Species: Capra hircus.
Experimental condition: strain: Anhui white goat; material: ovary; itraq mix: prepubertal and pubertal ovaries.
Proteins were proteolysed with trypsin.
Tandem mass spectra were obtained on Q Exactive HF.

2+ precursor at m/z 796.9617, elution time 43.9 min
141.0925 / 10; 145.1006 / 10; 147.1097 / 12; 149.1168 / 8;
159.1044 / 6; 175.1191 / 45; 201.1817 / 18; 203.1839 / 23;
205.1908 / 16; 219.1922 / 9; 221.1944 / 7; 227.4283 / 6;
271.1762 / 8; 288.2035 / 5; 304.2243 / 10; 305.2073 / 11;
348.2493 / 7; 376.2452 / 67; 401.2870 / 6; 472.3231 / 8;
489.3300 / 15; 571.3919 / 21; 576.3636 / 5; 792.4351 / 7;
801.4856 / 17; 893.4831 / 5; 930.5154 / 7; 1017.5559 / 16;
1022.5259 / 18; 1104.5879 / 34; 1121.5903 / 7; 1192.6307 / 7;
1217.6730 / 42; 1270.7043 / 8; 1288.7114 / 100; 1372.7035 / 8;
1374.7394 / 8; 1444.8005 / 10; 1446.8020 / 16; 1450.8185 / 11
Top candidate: [+304.2054]-ALSSETEVALIR [almost certain, 99%]
Matched intensity: 53%; Order not shown by the fragments: none
Matched peaks:
- y1, 175.1191
- y2-NH3, 271.1762
- y2, 288.2035
- a1, 348.2493
- b1, 376.2452
- y3, 401.2870
- y4, 472.3231
- b2, 489.3300
- y5, 571.3919
- b3, 576.3636
- b5, 792.4351
- y7, 801.4856
- b6, 893.4831
- y8, 930.5154
- y9, 1017.5559
- b7, 1022.5259
- y10, 1104.5879
- b8, 1121.5903
- b9, 1192.6307
- y11, 1217.6730